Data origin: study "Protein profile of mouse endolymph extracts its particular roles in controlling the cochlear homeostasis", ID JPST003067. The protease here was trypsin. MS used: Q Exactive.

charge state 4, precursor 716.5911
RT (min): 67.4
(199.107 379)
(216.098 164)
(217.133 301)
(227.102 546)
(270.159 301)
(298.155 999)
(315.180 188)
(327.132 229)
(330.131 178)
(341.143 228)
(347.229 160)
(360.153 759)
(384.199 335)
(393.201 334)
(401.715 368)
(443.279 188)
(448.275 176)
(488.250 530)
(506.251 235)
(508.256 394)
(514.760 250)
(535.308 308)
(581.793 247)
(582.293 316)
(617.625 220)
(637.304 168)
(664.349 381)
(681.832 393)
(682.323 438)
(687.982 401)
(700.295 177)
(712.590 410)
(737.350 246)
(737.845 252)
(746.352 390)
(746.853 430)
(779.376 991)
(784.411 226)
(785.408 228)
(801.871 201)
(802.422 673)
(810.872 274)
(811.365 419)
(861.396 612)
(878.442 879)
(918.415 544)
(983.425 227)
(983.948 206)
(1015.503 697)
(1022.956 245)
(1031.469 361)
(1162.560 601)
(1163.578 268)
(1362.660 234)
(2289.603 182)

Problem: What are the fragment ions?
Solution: 347.229 [y3 +TVK]; 448.275 [y4 +T]; 535.308 [y5 +S]; 664.349 [y6 +E]; 779.376 [y7 +D]; 878.442 [y8 +V]; 1015.503 [y9 +H]; 508.256 [y9 2+]; 1162.560 [y10 +F]; 581.793 [y10 2+]; 1362.660 [y12 +AE]; 681.832 [y12 2+]; 746.352 [y13 2+ +E]; 810.872 [y14 2+ +E]; 861.396 [y15 2+ +T]; 918.415 [y16 2+ +N]; 1031.469 [y18 2+ +PE]; 687.982 [y18 3+]; 315.180 [b2 +WK]; 443.279 [b3 +K]; 802.422 [b6 +PFD]; 401.715 [b6 2+]; 514.760 [b8 2+ +PE]; 637.304 [y11-H2O 2+]; 737.350 [y13-H2O 2+]; 737.845 [y13-NH3 2+]; 801.871 [y14-H2O 2+]; 1022.956 [y18-NH3 2+]; 298.155 [b2-NH3]; 784.411 [b6-H2O]; 393.201 [b6-NH3 2+]; 506.251 [b8-NH3 2+]; 199.107 [internal-PE-CO]; 216.098 [internal-NT]; 227.102 [internal-PE]; 330.131 [internal-EEA]; 341.143 [internal-PEN]; 360.153 [internal-PFD]; 384.199 [internal-FHV]; 488.250 [internal-KPFD]; 700.295 [internal-PFDPEN]; 582.293 [y10 2+ isotope]; 746.853 [y13 2+ isotope]; 785.408 [b6-H2O isotope]

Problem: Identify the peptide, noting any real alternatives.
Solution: WKKPFDPENTEEAEFHVDESTTVK
Probability correct: 0.99
Competing matches: none found

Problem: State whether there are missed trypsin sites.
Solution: Uncut after K2; total 1.

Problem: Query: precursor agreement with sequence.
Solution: Theoretical m/z 716.5910; mass error +0.2 ppm.

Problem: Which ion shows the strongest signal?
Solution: What appears at m/z 298.155 is b2-NH3, namely the first 2 residues (WK), charge 1+ after loss of ammonia.

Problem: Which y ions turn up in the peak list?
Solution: y3, y4, y5, y6, y7, y8, y9, y10, y12, y13, y14, y15, y16 and y18.